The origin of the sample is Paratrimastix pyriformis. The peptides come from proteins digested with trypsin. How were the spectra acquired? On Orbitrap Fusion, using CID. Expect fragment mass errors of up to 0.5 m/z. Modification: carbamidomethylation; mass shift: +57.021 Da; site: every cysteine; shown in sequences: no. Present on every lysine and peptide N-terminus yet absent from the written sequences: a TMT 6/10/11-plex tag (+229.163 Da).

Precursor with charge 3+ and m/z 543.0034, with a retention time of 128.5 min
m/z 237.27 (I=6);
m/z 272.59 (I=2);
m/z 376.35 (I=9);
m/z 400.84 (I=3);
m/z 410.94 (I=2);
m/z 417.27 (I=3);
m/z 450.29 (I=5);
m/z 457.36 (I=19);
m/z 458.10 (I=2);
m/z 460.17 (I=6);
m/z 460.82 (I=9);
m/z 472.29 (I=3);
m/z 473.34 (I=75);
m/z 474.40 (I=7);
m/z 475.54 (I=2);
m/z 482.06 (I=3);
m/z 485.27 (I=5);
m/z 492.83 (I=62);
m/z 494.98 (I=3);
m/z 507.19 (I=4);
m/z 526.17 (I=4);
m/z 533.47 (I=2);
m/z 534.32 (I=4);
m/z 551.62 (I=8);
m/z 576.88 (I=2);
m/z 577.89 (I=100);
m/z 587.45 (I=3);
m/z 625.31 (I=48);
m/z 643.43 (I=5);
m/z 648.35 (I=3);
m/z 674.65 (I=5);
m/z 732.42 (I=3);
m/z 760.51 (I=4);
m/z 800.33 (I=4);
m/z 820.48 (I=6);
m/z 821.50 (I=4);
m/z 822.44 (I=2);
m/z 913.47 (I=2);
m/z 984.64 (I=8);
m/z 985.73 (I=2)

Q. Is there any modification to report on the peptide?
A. The answer is no.

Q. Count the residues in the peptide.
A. 11 amino acid residues.

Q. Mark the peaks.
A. 376.35 (y1), 473.34 (y2), 237.27 (y2++), 643.43 (y4), 800.33 (b5), 400.84 (b5++), 913.47 (b6), 457.36 (b6++), 984.64 (b7), 492.83 (b7++), 577.89 (b9++), 625.31 (y4-H2O), 474.40 (y2 iso1), 985.73 (b7 iso1)

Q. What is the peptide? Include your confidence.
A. LWAEAIAVAPK (99%)

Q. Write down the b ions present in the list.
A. b5, b6, b7 and b9.